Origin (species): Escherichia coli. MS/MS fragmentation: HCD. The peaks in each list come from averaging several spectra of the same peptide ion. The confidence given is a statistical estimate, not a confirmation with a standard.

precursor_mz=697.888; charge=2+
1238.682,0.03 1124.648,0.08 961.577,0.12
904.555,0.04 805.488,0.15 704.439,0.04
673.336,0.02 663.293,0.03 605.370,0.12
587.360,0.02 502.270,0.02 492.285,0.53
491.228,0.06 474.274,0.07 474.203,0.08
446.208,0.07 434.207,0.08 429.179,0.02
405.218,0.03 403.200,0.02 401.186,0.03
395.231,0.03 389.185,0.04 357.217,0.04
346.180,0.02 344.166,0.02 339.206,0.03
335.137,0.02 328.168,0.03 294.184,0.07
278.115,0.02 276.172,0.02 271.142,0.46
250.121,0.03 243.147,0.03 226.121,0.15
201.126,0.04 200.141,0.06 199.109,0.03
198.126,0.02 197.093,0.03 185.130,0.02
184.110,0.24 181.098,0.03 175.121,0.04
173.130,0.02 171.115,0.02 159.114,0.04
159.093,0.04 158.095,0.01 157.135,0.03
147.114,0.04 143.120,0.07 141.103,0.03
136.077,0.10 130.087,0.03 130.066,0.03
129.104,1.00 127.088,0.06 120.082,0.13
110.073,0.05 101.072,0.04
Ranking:
1) [+57.0215]-VNYGVTVLPTFK (almost certain, 99%)
Mods: carbamidomethylation on the N-terminus
Elemental formula: C66H103N15O18
Monoisotopic mass: 1393.7606 Da
Protein match: Maltose/maltodextrin-binding periplasmic protein (malE, P0AEX9)
Position in protein: 266-277
Protein's organism: Escherichia coli
Fragment matches:
120.082: imm. F
129.104: a1
130.087: y1-NH3
136.077: imm. Y
147.114: y1
171.115: int(PT-CO)
173.130: int(VT-CO)
181.098: int(PT-H2O)
199.109: int(PT)
201.126: int(VT)
243.147: a2
250.121: int(NY-CO)
271.142: b2
276.172: y2-H2O
278.115: int(NY)
294.184: y2
328.168: int(PTF-H2O)
335.137: int(NYG)
346.180: int(PTF)
357.217: int(GVTV)
395.231: y3
434.207: b3
474.203: b4-NH3
474.274: y4-H2O
491.228: b4
492.285: y4
587.360: y5-H2O
605.370: y5
673.336: b6-H2O
704.439: y6
805.488: y7
904.555: y8
961.577: y9
1124.648: y10
1238.682: y11